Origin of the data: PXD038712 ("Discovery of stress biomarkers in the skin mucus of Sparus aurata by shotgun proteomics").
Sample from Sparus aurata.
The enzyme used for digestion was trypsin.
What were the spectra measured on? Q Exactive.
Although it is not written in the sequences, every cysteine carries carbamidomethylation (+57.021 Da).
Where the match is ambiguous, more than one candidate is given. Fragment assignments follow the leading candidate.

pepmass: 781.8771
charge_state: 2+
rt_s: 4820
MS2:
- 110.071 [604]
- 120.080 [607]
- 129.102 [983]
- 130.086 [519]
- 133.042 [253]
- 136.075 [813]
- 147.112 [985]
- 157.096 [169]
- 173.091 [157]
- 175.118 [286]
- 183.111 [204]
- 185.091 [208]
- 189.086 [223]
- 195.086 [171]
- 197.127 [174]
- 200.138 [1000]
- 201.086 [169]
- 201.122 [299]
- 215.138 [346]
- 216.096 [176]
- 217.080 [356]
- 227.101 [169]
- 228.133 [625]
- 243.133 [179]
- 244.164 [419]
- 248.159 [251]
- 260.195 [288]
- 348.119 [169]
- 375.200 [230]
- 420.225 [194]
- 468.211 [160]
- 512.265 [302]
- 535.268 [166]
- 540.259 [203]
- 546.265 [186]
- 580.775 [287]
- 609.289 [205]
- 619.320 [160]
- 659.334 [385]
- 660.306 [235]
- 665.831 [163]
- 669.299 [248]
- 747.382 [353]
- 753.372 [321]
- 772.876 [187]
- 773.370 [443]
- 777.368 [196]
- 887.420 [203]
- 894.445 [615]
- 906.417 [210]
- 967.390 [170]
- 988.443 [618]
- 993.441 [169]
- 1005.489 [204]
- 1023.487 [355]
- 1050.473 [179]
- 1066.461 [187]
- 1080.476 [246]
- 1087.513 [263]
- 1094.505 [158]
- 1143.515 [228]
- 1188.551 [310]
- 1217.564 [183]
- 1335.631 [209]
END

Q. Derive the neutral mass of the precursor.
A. The expression (m/z − 1.00728) × 2 evaluates to 1561.740 Da.

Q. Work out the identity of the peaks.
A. 147.112 is y(1), 260.195 is y(2), 420.225 is y(3), 619.320 is y(6), 747.382 is y(8), 894.445 is y(9), 1023.487 is y(10), 580.775 is y(11)^2, 1217.564 is y(12), 609.289 is y(12)^2, 665.831 is y(13)^2, 540.259 is b(5), 669.299 is b(6), 1143.515 is b(12), 129.102 is y(1)-H2O, 130.086 is y(1)-NH3, 512.265 is a(5), 110.071 is imm. H, 120.080 is imm. F, 133.042 is imm. C(cam)

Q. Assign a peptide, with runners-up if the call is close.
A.
- MTLGHEFGAGAACLK	confident
Probably mixed in: SNPSHLTELDLSYNNPGDSGVK (3+), giving 659.334 is y(7), 773.370 is y(8), 887.420 is y(9), 1050.473 is y(10), 1094.505 is b(10)